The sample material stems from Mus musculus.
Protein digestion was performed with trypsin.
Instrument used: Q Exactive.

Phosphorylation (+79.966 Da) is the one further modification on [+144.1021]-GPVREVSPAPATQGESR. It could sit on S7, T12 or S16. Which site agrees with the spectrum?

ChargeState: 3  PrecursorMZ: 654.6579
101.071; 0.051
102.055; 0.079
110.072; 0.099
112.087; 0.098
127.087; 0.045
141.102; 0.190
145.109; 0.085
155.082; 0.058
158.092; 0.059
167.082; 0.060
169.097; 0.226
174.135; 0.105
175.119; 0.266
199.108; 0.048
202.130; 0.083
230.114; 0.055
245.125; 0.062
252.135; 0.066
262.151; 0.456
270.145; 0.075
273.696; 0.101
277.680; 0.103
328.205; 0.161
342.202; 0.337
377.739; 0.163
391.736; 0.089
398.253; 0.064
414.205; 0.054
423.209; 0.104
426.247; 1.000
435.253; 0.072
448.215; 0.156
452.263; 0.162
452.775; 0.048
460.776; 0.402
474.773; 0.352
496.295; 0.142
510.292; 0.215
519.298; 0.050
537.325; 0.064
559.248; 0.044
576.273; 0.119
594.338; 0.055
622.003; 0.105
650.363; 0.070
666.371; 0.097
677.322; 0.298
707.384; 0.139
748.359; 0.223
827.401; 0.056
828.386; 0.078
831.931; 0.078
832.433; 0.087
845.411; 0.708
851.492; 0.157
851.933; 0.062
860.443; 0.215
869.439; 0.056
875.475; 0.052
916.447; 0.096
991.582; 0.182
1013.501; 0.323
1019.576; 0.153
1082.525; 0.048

y6 at 677.322, y8 at 845.411 and y10 at 1013.501: consistent with S7, not with T12. y2 at 262.151, y8 at 845.411 and y10 at 1013.501 will fit S7 but will not fit S16. The modification resides on S7; written in full, [+144.1021]-GPVREVS[+79.9663]PAPATQGESR.

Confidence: firm, 99%
Marked peaks: 175.119 -> y1 +R; 262.151 -> y2 +S; 448.215 -> y4 +GE; 576.273 -> y5 +Q; 677.322 -> y6 +T; 748.359 -> y7 +A; 845.411 -> y8 +P; 423.209 -> y8++; 916.447 -> y9 +A; 1013.501 -> y10 +P; 202.130 -> b1 +[+144.1021]-G; 398.253 -> b3 +PV; 277.680 -> b4++ +R; 342.202 -> b5++ +E; 391.736 -> b6++ +V; 158.092 -> y1-NH3; 245.125 -> y2-NH3; 559.248 -> y5-NH3; 827.401 -> y8-H2O; 828.386 -> y8-NH3; 414.205 -> y8-H2O++; 1082.525 -> y11-H3PO4; 831.931 -> y16-H3PO4++; 537.325 -> b4-NH3; 666.371 -> b5-NH3; 851.492 -> b7-H3PO4; 426.247 -> b7-H3PO4++; 474.773 -> b8-H3PO4++; 1019.576 -> b9-H3PO4; 510.292 -> b9-H3PO4++; 594.338 -> b11-H3PO4++; 174.135 -> a1; 622.003 -> precursor-H3PO4+++; 141.102 -> int PA-CO; 169.097 -> int PA; 230.114 -> int TQ; 252.135 -> int PAT-H2O; 270.145 -> int PAT; 101.071 -> imm(Q); 102.055 -> imm(E); 112.087 -> imm(R-NH3); 145.109 -> whole tag; 832.433 -> y16-H3PO4++ isotope